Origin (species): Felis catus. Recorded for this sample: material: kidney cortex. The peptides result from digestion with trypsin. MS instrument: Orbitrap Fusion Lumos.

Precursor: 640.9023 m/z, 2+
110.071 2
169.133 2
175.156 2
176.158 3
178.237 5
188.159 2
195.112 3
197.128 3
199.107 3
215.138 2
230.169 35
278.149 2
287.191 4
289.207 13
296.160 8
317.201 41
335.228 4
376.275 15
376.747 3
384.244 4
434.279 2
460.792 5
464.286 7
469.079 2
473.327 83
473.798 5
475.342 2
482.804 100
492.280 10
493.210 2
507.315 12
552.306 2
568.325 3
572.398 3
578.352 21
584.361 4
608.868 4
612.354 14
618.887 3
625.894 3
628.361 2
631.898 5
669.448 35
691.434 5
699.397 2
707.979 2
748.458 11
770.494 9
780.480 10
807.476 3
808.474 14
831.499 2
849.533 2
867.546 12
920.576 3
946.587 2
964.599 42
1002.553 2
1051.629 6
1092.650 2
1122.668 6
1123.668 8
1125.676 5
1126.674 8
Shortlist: {"(tmt)-SPPTPVPK(tmt)": "very high, 99%"}
Modifications: a TMT 6/10/11-plex tag on the N-terminus and a TMT 6/10/11-plex tag on K8
Formula: C54[13C]8H103N11[15N]2O15
Precursor mass error: -0.4 ppm
Intensity explained: 75%
Cleavages seen: 7 of 7
Protein: Microtubule-associated protein (MAP4, A0ABI8AQJ9)
Species: Felis catus
Assigned peaks: 376.275 y1; 473.327 y2; 572.398 y3; 669.448 y4; 335.228 y4++; 770.494 y5; 867.546 y6; 434.279 y6++; 964.599 y7; 482.804 y7++; 317.201 b1; 612.354 b4; 808.474 b6; 376.747 y5-H2O++; 849.533 y6-H2O; 946.587 y7-H2O; 473.798 y7-H2O++; 289.207 a1; 584.361 a4; 780.480 a6; 631.898 prec-H2O++; 169.133 internal PV-CO; 195.112 internal PP; 197.128 internal PV; 199.107 internal PT; 278.149 internal PPT-H2O; 296.160 internal PPT; 492.280 internal PPTPV; 230.169 cleaved tag